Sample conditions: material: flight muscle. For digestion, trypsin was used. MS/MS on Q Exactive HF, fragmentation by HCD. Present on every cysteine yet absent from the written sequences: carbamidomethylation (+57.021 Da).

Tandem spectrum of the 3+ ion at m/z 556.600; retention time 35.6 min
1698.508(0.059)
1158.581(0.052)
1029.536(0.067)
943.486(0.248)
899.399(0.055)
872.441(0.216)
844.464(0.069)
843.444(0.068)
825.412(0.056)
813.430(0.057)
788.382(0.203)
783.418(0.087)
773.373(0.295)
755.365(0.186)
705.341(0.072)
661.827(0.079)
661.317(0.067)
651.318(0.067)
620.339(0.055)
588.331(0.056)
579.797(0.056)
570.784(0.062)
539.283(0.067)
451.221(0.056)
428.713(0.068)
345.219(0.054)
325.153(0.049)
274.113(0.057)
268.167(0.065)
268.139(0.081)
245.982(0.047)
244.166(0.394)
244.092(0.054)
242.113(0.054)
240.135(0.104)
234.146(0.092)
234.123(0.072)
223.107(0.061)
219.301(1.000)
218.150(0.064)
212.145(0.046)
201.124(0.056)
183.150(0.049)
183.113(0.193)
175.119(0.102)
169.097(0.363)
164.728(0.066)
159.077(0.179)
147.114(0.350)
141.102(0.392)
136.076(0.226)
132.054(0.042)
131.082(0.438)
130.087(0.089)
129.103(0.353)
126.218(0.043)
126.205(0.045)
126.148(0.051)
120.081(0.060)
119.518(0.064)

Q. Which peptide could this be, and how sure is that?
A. SATSYELQHSSSGVSK (confidence 0.99)

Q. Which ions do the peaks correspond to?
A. y1-H2O (129.103), y1-NH3 (130.087), a2 (131.082), immonium Y (136.076), y1 (147.114), b2 (159.077), y2 (234.146), b3-H2O (242.113), y11-H2O++ (570.784), y11++ (579.797), y12++ (661.317), y14++ (755.365), y8 (788.382), y10 (1029.536), y11 (1158.581)

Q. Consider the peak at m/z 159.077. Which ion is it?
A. Peak m/z 159.077 -> b2: the first 2 residues (SA), charge 1+.

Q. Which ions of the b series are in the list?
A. b2.

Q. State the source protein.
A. Microtubule-associated protein futsch (futsch, Q9W596), residues 5098 to 5113.